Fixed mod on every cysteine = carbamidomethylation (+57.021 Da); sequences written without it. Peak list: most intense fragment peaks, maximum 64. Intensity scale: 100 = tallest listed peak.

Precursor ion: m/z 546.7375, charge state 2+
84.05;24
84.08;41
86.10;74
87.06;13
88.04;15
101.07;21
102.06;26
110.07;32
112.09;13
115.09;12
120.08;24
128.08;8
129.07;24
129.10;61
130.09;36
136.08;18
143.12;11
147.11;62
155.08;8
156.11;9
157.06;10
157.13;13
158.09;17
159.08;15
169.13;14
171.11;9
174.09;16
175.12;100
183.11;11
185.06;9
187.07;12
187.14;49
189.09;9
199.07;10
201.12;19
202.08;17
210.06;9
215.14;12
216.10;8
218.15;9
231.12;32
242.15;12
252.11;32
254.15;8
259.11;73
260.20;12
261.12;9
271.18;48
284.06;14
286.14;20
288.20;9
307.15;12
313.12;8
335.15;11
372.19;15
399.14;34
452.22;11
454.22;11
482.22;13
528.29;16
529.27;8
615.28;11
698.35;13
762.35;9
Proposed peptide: NSEFYSM(+15.99)AK [near certain]
PTMs: oxidation on M7; Calculated monoisotopic mass: 1091.4594 Da; Mass error: +1.0 ppm; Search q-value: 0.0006; Protein's organism: Caenorhabditis elegans
Fragment assignments: 84.05 [immonium E-18], 84.08 [immonium K-17], 87.06 [a1], 102.06 [immonium E], 120.08 [immonium F], 129.10 [y1-18], 130.09 [y1-17], 136.08 [immonium Y], 147.11 [y1], 174.09 [a2], 185.06 [b2-17], 201.12 [y2-17], 202.08 [b2], 218.15 [y2], 313.12 [b3-18], 452.22 [y4], 615.28 [y5], 698.35 [y6-64], 762.35 [y6]

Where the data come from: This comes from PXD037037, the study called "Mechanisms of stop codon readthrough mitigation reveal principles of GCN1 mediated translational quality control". Species in the dataset: Caenorhabditis elegans and Homo sapiens. The protein sample was treated with trypsin for digestion. Instrument: Q Exactive HF, HCD.